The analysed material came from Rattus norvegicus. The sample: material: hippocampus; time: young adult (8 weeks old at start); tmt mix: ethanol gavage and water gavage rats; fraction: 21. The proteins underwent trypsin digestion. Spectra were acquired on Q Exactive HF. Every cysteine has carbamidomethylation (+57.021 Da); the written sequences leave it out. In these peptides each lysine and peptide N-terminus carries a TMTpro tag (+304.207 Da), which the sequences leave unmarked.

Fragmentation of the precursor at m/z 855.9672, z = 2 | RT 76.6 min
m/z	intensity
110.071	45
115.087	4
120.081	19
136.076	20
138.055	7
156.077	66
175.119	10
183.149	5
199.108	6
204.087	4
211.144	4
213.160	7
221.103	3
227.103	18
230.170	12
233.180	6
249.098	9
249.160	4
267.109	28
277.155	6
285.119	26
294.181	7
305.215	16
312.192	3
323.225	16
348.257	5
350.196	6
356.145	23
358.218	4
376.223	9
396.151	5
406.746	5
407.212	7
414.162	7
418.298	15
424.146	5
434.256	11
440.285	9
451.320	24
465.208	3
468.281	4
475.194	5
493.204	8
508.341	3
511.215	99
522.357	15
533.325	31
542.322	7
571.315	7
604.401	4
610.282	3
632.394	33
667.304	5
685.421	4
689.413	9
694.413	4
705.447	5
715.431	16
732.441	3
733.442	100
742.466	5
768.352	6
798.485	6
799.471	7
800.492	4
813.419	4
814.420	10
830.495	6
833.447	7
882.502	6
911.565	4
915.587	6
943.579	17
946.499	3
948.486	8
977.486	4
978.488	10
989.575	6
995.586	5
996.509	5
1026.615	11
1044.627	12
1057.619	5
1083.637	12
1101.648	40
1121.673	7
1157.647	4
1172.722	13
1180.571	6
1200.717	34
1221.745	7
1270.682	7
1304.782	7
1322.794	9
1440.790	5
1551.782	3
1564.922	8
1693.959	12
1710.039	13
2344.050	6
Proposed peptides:
#1 LDVTPLTGVPEEH: 99%
Calculated monoisotopic mass: 1709.9161 Da
Precursor error: +2.2 ppm
Backbone bonds with an ion: 12 of 12
Protein match: NADH dehydrogenase [ubiquinone] iron-sulfur protein 4, mitochondrial (Ndufs4, Q5XIF3)
Protein positions: 59-71
Species: Rattus norvegicus
Specificity: one end was not made by the enzyme
Interpreted peaks: 110.071 (imm H), 156.077 (y1), 183.149 (int PL-CO), 199.108 (int TP), 211.144 (int PL), 227.103 (int PE), 267.109 (y2-H2O), 285.119 (y2), 294.181 (int TPL-H2O), 305.215 (intact tag), 312.192 (int TPL), 356.145 (int PEE), 396.151 (y3-H2O), 414.162 (y3), 418.298 (b1), 468.281 (int PLTGV), 493.204 (y4-H2O), 511.215 (y4), 533.325 (b2), 604.401 (a3), 610.282 (y5), 632.394 (b3), 667.304 (y6), 705.447 (a4), 715.431 (b4-H2O), 733.442 (b4), 768.352 (y7), 830.495 (b5), 915.587 (a6), 943.579 (b6), 978.488 (y9), 1026.615 (b7-H2O), 1044.627 (b7), 1083.637 (b8-H2O), 1101.648 (b8), 1172.722 (a9), 1200.717 (b9)